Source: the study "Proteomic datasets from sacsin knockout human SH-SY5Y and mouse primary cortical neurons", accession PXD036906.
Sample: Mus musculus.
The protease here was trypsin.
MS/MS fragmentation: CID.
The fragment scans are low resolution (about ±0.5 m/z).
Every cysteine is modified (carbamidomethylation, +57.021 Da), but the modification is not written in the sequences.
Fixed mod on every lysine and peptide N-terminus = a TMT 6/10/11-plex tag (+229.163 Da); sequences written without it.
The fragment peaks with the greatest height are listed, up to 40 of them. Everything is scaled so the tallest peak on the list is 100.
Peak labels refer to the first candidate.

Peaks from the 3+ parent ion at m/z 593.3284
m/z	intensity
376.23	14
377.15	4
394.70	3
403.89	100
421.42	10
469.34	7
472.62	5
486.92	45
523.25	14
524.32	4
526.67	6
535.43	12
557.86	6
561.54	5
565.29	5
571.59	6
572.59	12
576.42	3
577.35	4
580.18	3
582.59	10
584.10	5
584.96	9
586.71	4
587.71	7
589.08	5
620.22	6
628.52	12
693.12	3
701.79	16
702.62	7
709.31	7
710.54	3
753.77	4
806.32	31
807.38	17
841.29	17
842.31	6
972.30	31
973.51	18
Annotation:
  376.23 y1
  523.25 y2
  806.32 y4
  403.89 y4²⁺
  469.34 y5²⁺
  841.29 b6
  421.42 b6²⁺
  972.30 b7
  486.92 b7²⁺
  535.43 b8²⁺
  628.52 b9²⁺
  701.79 b10²⁺
  377.15 y1 M+1
  524.32 y2 M+1
  807.38 y4 M+1
  842.31 b6 M+1
Top candidate: LEPSANMPWFK
Match probability: 0.99
Could also be: none
Calculated mass: 1776.9639 Da | Mass error: -0.3 ppm | Matched intensity: 70% | Cleavages seen: 5 of 10 | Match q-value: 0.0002 | Order not fixed by the main ion series: L1-N6